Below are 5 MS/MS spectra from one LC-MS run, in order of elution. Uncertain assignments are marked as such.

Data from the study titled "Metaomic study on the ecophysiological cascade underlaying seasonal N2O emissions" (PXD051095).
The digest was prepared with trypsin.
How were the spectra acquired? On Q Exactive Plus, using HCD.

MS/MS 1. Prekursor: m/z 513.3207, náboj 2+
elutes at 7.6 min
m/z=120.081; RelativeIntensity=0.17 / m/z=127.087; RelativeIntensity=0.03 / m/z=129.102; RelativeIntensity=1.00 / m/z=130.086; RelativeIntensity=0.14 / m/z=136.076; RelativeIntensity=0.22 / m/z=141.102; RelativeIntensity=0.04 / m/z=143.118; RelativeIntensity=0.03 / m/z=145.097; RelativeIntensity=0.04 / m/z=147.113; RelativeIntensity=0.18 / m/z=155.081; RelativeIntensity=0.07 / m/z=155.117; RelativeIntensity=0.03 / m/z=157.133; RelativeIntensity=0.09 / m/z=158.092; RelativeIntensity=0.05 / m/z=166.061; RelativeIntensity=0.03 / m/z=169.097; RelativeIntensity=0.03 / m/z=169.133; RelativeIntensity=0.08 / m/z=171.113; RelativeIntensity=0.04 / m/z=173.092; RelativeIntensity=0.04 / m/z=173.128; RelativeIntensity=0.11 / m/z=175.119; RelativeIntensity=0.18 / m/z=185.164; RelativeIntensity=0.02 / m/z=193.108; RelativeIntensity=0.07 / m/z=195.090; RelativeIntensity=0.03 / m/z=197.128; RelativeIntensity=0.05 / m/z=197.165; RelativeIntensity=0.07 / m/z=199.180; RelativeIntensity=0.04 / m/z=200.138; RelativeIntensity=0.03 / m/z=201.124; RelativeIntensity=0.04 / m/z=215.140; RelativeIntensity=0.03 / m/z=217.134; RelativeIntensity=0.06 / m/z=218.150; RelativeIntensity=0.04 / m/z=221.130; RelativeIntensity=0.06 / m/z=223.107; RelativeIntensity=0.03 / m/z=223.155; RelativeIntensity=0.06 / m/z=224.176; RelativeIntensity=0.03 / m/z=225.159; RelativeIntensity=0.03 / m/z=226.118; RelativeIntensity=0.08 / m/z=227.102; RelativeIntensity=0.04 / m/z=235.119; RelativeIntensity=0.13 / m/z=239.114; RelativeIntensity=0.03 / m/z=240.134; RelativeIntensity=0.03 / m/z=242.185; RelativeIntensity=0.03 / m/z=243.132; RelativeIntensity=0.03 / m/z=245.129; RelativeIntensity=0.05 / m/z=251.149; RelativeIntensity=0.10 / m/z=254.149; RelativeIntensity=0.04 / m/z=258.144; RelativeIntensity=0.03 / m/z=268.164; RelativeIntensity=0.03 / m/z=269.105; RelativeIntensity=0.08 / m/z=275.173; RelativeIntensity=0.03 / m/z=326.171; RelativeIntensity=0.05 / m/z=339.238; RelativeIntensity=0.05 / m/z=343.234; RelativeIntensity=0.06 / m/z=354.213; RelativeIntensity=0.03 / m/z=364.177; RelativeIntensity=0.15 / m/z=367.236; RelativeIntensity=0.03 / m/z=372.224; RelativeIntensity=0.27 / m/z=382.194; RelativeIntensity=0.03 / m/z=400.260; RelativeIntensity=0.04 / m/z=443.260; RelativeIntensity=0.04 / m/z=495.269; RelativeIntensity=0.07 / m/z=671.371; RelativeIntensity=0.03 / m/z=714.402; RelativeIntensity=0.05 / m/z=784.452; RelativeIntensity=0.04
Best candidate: KLIEVAPGAK, almost certain
Monoisotopic mass: 1024.6281 Da
Precursor error: -1.2 ppm
Bonds covered: 7 of 9
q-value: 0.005
Annotated peaks: 129.102 [y(1)-H2O+] | 130.086 [y(1)-NH3+] | 147.113 [y(1)+] | 200.138 [y(2)-H2O+] | 201.124 [y(2)-NH3+] | 218.150 [y(2)+] | 224.176 [b(2)-H2O+] | 225.159 [b(2)-NH3+] | 242.185 [b(2)+] | 258.144 [y(3)-NH3+] | 275.173 [y(3)+] | 354.213 [y(4)-H2O+] | 367.236 [b(7)-H2O++] | 372.224 [y(4)+] | 443.260 [y(5)+] | 671.371 [y(7)+] | 784.452 [y(8)+]

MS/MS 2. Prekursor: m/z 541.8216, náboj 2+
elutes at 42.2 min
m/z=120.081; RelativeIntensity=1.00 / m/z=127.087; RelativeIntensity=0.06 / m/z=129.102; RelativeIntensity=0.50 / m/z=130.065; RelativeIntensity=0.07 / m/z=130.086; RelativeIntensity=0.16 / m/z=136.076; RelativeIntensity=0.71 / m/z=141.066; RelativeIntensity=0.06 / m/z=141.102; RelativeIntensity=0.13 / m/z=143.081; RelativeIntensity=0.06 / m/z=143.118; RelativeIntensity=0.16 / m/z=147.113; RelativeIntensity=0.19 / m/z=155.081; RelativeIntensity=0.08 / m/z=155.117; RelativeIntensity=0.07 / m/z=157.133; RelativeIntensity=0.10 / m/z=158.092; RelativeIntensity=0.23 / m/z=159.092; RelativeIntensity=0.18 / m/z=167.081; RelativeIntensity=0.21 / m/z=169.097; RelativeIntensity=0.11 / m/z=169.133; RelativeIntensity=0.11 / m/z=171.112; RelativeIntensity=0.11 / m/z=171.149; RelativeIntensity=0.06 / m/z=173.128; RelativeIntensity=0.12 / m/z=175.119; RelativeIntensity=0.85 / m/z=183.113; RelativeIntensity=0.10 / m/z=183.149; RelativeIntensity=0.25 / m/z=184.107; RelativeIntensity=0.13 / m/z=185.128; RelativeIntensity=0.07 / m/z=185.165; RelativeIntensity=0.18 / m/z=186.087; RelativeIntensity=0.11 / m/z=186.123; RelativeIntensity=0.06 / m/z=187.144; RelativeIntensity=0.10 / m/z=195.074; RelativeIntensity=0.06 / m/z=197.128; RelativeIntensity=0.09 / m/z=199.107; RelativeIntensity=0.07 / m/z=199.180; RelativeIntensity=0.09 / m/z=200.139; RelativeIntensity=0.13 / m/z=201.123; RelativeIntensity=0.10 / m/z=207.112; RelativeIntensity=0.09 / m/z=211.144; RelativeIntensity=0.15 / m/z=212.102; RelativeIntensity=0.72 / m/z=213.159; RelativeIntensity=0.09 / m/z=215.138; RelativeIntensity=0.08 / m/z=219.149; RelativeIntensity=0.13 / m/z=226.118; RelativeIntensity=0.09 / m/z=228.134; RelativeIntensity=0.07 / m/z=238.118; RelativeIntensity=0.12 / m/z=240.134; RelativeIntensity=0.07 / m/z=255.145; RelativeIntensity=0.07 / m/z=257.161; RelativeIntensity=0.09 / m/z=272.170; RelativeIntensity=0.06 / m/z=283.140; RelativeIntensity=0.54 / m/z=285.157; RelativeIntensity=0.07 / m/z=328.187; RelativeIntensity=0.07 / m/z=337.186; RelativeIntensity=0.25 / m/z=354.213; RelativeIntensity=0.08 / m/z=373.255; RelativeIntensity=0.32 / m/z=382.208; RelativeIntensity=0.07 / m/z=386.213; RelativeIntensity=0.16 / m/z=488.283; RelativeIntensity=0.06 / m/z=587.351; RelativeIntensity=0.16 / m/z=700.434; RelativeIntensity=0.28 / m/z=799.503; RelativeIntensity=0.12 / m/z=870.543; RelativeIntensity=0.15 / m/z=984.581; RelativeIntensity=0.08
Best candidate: PNAVIVDVVR isolated at M+1, almost certain
Monoisotopic mass: 1080.6291 Da
Bonds covered: 8 of 9
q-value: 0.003
Annotated peaks: 158.092 [y(1)-NH3+] | 175.119 [y(1)+] | 184.107 [a(2)+] | 195.074 [b(2)-NH3+] | 212.102 [b(2)+] | 255.145 [a(3)+] | 257.161 [y(2)-NH3+] | 283.140 [b(3)+] | 285.157 [int(NAV)] | 328.187 [int(IVD)] | 354.213 [a(4)+] | 373.255 [y(3)+] | 382.208 [b(4)+] | 488.283 [y(4)+] | 587.351 [y(5)+] | 700.434 [y(6)+] | 799.503 [y(7)+] | 870.543 [y(8)+] | 984.581 [y(9)+]

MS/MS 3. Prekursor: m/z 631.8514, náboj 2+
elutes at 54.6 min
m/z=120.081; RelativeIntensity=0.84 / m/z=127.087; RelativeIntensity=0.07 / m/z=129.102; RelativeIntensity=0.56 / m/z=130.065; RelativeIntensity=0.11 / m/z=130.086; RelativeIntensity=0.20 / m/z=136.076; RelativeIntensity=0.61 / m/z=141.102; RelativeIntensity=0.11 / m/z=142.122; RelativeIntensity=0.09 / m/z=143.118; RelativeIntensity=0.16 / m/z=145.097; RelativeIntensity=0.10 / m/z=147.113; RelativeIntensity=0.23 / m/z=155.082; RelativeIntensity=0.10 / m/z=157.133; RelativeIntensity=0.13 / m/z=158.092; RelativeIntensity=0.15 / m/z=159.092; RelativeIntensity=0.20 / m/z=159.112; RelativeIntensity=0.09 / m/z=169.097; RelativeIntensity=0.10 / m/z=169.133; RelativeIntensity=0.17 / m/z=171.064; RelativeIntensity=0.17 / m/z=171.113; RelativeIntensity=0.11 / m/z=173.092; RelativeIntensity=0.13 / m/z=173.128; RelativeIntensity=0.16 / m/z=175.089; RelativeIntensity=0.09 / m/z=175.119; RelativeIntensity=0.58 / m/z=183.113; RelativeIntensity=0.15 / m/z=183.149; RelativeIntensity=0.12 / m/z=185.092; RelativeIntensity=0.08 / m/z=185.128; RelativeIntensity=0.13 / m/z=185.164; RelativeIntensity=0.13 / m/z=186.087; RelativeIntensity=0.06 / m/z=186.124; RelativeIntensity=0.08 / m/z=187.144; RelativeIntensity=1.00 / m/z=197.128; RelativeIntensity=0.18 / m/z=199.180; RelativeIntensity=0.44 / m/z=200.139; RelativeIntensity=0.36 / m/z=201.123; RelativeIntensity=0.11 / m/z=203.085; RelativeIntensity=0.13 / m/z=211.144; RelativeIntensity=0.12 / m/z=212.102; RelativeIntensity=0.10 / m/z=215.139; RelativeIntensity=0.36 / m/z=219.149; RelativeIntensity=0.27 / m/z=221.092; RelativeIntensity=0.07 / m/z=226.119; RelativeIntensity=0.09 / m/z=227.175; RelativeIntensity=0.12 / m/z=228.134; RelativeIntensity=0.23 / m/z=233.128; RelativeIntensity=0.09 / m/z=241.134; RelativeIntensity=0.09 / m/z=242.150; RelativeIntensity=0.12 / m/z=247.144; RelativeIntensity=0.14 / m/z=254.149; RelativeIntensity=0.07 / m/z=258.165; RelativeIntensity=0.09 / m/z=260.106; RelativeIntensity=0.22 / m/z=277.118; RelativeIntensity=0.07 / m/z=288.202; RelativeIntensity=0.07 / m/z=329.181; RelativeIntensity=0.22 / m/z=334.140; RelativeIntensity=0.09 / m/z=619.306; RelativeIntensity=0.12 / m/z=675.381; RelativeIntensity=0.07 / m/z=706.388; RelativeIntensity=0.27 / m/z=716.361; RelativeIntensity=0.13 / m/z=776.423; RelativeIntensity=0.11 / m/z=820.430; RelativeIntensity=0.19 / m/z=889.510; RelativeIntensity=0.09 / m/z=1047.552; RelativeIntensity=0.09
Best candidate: TININPSIAYR isolated at M+1, about even; or TINLNPSIAYR isolated at M+1, about even
I/L variants: identical fragment masses.
Annotated peaks, assuming the first: 136.076 [imm Y] | 158.092 [y(1)-NH3+] | 175.119 [y(1)+] | 187.144 [a(2)+] | 197.128 [b(2)-H2O+] | 215.139 [b(2)+] | 329.181 [b(3)+] | 706.388 [y(6)+] | 820.430 [y(7)+] | 1047.552 [y(9)+]

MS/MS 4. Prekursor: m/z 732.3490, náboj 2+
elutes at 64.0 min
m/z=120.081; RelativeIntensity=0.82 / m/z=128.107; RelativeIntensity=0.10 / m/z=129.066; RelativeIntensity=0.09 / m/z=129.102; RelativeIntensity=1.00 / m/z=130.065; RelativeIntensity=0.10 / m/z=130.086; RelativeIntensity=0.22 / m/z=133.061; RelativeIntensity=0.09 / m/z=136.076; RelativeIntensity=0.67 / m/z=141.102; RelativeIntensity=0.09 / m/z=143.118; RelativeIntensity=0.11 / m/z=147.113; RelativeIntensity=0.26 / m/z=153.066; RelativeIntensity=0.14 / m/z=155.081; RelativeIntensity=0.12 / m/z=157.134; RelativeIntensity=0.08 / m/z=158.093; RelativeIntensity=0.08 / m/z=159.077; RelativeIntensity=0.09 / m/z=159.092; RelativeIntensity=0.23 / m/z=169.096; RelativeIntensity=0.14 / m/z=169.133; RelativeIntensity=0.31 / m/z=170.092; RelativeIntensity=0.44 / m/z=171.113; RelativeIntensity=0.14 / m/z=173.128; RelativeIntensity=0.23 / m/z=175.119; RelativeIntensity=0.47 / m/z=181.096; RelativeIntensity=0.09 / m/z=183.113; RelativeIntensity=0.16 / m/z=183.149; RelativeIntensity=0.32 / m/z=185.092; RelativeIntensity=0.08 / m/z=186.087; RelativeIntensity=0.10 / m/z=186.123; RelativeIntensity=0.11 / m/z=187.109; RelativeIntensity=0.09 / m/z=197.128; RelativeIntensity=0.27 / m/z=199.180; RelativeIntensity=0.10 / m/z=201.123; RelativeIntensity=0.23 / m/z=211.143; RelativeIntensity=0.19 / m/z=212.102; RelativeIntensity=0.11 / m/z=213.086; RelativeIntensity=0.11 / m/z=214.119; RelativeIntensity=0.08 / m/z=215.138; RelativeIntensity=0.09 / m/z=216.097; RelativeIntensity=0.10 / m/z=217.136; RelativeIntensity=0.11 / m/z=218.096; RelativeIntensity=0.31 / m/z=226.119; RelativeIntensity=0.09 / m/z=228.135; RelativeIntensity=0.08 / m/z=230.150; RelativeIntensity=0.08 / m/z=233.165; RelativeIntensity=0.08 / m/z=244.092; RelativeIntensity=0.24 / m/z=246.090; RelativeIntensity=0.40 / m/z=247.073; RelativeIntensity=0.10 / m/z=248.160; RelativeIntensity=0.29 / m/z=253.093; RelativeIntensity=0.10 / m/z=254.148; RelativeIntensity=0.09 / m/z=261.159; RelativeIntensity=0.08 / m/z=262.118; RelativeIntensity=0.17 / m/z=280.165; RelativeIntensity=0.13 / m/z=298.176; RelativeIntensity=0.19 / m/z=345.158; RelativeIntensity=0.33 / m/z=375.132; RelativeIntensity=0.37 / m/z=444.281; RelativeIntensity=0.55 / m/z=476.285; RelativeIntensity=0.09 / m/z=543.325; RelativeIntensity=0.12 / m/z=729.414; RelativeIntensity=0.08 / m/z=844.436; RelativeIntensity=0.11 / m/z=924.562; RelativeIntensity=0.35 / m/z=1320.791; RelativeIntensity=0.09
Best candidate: MDQMIDGIDPVTK isolated at M+1, almost certain
Monoisotopic mass: 1461.6844 Da
Bonds covered: 7 of 12
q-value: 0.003
Annotated peaks: 129.102 [y(1)-H2O+] | 130.086 [y(1)-NH3+] | 147.113 [y(1)+] | 230.150 [y(2)-H2O+] | 247.073 [b(2)+] | 248.160 [y(2)+] | 375.132 [b(3)+] | 444.281 [y(4)+] | 729.414 [y(7)+] | 844.436 [y(8)+]

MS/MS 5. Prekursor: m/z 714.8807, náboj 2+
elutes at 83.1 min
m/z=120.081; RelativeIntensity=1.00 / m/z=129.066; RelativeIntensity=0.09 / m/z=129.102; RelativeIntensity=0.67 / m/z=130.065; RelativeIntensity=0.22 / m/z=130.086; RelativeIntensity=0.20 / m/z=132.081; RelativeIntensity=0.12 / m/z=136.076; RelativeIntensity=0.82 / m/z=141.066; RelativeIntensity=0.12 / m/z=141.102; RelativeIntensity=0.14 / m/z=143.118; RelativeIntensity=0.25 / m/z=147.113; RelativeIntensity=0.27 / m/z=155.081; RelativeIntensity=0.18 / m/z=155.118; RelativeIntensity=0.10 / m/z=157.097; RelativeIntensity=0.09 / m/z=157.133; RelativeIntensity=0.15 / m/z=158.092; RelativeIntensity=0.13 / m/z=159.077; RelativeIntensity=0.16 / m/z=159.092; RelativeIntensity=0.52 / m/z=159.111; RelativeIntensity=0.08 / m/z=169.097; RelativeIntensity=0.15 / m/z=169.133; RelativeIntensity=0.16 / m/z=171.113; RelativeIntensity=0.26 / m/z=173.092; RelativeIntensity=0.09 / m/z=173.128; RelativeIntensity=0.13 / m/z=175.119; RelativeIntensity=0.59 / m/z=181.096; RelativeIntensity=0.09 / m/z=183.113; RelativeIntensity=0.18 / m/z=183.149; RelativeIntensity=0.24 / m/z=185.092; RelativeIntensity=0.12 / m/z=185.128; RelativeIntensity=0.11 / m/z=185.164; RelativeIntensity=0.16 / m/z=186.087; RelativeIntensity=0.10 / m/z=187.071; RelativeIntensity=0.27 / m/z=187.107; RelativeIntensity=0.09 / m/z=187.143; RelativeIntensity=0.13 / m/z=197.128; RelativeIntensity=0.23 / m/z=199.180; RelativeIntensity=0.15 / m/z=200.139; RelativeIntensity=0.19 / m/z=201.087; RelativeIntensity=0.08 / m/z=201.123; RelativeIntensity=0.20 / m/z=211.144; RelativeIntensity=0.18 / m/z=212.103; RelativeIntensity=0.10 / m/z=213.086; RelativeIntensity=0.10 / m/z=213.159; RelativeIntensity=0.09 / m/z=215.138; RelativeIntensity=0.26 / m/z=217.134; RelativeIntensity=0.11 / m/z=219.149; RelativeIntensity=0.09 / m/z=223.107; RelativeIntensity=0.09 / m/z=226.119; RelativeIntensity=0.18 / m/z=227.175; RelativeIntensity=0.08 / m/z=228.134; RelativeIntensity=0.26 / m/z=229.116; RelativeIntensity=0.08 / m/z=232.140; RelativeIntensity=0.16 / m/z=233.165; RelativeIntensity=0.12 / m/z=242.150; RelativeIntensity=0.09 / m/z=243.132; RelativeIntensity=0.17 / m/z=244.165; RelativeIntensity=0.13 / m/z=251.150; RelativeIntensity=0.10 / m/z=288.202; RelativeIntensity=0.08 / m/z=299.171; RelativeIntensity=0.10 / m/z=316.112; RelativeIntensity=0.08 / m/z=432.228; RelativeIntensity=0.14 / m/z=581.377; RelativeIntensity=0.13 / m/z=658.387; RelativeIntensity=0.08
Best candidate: GEEVANGIIEALGR isolated at M+1, less likely
Annotated peaks: 158.092 [y(1)-NH3+] | 159.077 [a(2)+] | 175.119 [y(1)+] | 187.071 [b(2)+] | 232.140 [y(2)+] | 316.112 [b(3)+] | 658.387 [y(6)+]